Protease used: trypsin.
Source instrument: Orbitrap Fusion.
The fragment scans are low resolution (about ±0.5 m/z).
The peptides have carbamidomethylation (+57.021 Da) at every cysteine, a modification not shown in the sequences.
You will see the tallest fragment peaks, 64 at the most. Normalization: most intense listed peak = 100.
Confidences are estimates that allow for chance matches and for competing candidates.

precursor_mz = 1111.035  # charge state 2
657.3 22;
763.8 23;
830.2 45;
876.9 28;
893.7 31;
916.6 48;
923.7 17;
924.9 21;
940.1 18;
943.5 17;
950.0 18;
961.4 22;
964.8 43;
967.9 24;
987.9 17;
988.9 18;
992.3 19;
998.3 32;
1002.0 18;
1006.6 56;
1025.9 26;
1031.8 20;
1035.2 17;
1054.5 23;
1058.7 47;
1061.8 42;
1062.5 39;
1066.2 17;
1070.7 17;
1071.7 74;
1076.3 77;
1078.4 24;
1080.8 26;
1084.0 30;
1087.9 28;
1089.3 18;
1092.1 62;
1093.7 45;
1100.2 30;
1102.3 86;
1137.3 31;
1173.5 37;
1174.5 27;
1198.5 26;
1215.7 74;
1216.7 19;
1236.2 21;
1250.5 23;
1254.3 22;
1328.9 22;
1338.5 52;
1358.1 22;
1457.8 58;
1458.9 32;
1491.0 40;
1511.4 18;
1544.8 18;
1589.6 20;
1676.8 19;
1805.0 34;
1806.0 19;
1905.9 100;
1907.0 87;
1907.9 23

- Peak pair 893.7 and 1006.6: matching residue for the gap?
  The gap comes to 112.9. The residue that fits is leucine or isoleucine (L/I), residue mass 113.1.

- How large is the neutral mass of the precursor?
  M = (m/z − 1.00728) × 2 = 2220.055 Da.

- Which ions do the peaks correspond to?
  y8+ = 893.7; y9+ +L = 1006.6; b8+ = 916.6; b9+ +D = 1031.8; b11+ +AI = 1215.7; b12+ +L = 1328.9; b13+ +E = 1457.8; b14+ +S = 1544.8; b16+ +ME = 1805.0; b17+ +T = 1905.9; precursor-H2O++ = 1102.3; b11+ 13C = 1216.7; b13+ 13C = 1458.9; b16+ 13C = 1806.0; b17+ 13C = 1907.0

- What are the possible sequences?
  AKELDM[Oxidation]LVDAILESMETPEA [firm, 99%]

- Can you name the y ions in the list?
  y8 and y9.

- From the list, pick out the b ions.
  b8, b9, b11, b12, b13, b14, b16 and b17.